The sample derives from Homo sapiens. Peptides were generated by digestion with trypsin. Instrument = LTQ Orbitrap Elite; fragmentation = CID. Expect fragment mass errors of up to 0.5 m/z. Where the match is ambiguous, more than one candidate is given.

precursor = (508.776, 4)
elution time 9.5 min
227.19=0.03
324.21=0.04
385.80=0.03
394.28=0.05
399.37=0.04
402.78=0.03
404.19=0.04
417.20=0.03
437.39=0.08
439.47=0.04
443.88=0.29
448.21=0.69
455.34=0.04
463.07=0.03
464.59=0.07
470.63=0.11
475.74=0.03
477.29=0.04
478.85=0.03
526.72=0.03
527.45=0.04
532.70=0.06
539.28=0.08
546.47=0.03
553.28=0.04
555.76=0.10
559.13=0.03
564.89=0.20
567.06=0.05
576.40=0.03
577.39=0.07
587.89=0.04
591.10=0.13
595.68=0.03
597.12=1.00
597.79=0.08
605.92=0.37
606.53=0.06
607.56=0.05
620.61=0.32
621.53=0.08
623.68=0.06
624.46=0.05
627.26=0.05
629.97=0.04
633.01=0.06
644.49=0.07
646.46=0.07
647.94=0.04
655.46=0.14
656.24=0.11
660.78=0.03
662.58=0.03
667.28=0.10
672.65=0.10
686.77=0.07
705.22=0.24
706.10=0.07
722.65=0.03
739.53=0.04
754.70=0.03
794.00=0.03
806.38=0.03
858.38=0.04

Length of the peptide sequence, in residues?
Residues: 19.

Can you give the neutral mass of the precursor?
In daltons, 2031.075, from (m/z − 1.00728) × 4.

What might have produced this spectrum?
QDPPSVVVTSHQAPGEKKK
Conf.: firm, 98%

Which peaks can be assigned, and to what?
mz,ion
437.39,y12 3+
470.63,y13 3+
555.76,y10 2+
564.89,y16 3+
597.12,y17 3+ or y11-H2O 2+
605.92,y11 2+
655.46,y12 2+
705.22,y13 2+ or b7-H2O

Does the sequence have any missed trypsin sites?
The enzyme failed to cut after K17 and K18, giving a count of 2.